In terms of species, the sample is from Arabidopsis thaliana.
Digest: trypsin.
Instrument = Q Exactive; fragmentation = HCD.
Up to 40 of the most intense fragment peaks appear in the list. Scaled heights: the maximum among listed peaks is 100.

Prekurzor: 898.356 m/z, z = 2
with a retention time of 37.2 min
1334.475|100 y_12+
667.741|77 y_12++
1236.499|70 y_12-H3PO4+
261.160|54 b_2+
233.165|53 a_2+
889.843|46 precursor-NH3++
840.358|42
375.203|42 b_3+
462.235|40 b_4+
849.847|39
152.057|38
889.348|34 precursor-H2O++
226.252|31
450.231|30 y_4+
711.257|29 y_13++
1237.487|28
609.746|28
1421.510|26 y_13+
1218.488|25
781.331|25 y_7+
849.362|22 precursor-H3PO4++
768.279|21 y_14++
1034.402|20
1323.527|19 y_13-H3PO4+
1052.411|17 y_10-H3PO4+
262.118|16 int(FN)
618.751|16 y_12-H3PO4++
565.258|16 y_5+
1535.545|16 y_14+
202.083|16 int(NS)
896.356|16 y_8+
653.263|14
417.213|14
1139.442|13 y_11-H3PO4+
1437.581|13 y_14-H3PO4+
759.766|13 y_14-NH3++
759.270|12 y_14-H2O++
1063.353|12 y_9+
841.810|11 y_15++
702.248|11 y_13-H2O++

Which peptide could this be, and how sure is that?
IFNSPSSS(ph)DSEDSSTR
Estimated confidence: good

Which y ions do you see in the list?
y4, y5, y7, y8, y9, y12, y13, y14 and y15.